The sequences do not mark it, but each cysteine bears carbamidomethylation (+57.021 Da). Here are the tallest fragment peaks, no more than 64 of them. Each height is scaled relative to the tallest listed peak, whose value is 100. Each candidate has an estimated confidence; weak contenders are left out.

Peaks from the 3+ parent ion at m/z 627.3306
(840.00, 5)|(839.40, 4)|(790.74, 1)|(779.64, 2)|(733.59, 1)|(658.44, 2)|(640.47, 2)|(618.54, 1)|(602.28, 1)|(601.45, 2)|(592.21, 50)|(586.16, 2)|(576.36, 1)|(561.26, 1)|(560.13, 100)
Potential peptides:
* SDPDWKPPPEAVVTLTK (confidence 90%)
Modifications: none; Error: -1.5 ppm; Share of listed intensity explained: 59%; Bonds covered: 1 of 16; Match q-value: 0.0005; Protein: Protein disulfide-isomerase (CGI_10019057, K1QCC9); Protein positions: 148-164; Measured neutral mass: 1878.970 Da
Matched peaks: 560.13: y15 3+, 839.40: y15 2+

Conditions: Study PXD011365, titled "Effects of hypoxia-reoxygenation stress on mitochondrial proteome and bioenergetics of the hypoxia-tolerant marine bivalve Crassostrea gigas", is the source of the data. Sampled organism(s): Magallana gigas. Recorded for this sample: material: gill mitochondria; extract: phosphoprotein-enriched mitochondrial proteins. For digestion, trypsin was used. Fragment tolerance: 0.5 m/z.